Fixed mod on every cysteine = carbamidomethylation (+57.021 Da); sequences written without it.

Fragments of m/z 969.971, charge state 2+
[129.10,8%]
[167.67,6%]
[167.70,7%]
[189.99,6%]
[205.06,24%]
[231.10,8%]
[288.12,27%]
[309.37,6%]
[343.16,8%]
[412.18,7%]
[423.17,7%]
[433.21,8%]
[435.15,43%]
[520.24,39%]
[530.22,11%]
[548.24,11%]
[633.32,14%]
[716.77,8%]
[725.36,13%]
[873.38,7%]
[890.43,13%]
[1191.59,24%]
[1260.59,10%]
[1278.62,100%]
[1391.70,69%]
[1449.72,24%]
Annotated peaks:
433.21 → y4
520.24 → y5
633.32 → y6
890.43 → y8
1191.59 → y11
1278.62 → y12
1391.70 → y13
231.10 → b2
288.12 → b3
435.15 → b4
548.24 → b5
129.10 → y1-H2O
873.38 → y8-NH3
1260.59 → y12-H2O
530.22 → b5-H2O
205.06 → int. GM[Oxidation]
Hits:
- TEGM[Oxidation]IISSTIEQLSGDNK, high, 99%
Formula: C79H135N21O33S | Theoretical neutral mass: 1937.9252 Da | Bonds covered: 10 of 17 | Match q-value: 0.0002 | Observed mass: 1937.927 Da | Order not fixed by the main ion series: T1-E2, S8-I10, E11-Q12, G15-K18

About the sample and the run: Species in the dataset: Spodoptera frugiperda and Trichoplusia ni. Sample conditions: strain: High Five; material: cells; extract: tryptic peptides, high pH reversed-phase prefractionated; method: MaxQuant Andromeda peak list, HCD FTMS. Proteins were proteolysed with trypsin. Note that fragments of known charge are reported as if singly charged.